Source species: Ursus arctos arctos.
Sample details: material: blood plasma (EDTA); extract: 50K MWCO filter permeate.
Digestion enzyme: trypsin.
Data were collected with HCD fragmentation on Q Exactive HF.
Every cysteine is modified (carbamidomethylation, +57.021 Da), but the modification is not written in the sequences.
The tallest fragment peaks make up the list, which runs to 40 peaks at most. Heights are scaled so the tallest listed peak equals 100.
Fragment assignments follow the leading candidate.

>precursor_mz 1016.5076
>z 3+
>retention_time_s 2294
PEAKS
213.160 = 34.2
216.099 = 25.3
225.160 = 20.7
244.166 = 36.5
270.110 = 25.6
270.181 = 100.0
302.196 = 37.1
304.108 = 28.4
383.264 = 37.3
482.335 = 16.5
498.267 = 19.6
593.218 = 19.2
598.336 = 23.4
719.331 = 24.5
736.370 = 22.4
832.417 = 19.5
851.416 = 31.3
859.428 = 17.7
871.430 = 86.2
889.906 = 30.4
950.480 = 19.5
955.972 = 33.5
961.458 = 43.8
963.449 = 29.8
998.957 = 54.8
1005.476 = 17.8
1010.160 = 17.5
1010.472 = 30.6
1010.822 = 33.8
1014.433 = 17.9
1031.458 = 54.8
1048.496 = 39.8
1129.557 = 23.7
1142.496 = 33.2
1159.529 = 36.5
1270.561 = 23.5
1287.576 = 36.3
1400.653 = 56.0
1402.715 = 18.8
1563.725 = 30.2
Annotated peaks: y4 = 498.267 | y7 +PFE = 871.430 | y8 +C = 1031.458 | y9 +Q = 1159.529 | y10 +Q = 1287.576 | y11 +L = 1400.653 | y12 +Y = 1563.725 | y14++ +SQ = 889.906 | y15++ +F = 963.449 | y16++ +A = 998.957 | y17++ +V = 1048.496 | y8-NH3 = 1014.433 | y9-NH3 = 1142.496 | y10-NH3 = 1270.561 | precursor-NH3+++ = 1010.822 | LV internal = 213.160 | SQ internal = 216.099 | GLV internal = 270.181 | GLVL internal = 383.264
Match: EHFRGLVLVAFSQYLQQCPFEDHVK
Match confidence: strong
Modified residues: only the fixed ones | Chemical formula: C140H207N37O38S | Theoretical neutral mass: 3046.5123 Da | Precursor error: -3.7 ppm | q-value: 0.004 | Peptide ends: one end was not made by the enzyme